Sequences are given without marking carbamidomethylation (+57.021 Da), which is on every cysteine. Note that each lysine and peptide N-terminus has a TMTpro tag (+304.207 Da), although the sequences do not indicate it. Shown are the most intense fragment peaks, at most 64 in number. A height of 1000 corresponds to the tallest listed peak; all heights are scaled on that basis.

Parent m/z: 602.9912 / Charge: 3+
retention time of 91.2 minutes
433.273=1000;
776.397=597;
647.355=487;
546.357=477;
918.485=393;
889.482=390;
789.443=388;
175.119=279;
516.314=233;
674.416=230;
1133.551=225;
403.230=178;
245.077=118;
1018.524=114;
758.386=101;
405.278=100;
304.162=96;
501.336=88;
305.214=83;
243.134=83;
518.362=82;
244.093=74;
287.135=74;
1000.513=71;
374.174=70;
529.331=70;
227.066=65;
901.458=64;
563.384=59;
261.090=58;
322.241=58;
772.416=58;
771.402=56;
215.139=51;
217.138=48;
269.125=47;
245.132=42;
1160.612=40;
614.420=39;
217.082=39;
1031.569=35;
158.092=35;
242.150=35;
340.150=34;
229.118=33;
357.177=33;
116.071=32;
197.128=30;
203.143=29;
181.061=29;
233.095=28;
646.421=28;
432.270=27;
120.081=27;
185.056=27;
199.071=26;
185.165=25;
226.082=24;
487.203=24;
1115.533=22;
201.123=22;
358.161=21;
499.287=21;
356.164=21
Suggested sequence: QLQDELEMLVER
Estimated confidence: confident
Modified residues: only the fixed ones
Molecular formula: C71[13C]7H132N18[15N]2O26S
Calculated monoisotopic mass: 1805.9518 Da
Intensity explained: 92%
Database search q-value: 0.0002
Species: Rattus norvegicus
Measured neutral mass: 1805.952 Da
Peak annotations: 158.092 y_1-17, 175.119 y_1, 201.123 internal VE-28, 215.139 internal EL-28, 217.082 internal DE-28, 217.138 internal ML-28, 227.066 internal DE-18, 229.118 internal VE, 233.095 internal EM-28, 242.150 internal LQ, 243.134 internal EL, 244.093 internal QD, 245.077 internal DE, 245.132 internal ML, 261.090 internal EM, 287.135 y_2-17, 304.162 y_2, 305.214 cleaved tag, 340.150 internal DEL-18, 356.164 internal LEM-18, 357.177 internal LQD, 358.161 internal DEL, 374.174 internal LEM, 403.230 y_3, 405.278 a_1, 433.273 b_1, 487.203 internal DELE, 499.287 y_4-17, 516.314 y_4, 518.362 a_2, 529.331 b_2-17, 546.357 b_2, 646.421 a_3, 647.355 y_5, 674.416 b_3, 758.386 y_6-18, 772.416 b_4-17, 776.397 y_6, 789.443 b_4, 889.482 y_7, 901.458 b_5-17, 918.485 b_5, 1000.513 y_8-18, 1018.524 y_8, 1031.569 b_6, 1115.533 y_9-18, 1133.551 y_9, 1160.612 b_7

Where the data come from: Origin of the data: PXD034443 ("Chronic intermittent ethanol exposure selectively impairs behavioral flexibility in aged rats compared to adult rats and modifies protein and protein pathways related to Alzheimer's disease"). Sample source (organism): Rattus norvegicus. Sample conditions: material: hippocampus; time: aged (70 weeks old at start); tmt mix: ethanol gavage and water gavage rats; fraction: 14. The digesting enzyme was trypsin. Recorded on Q Exactive HF.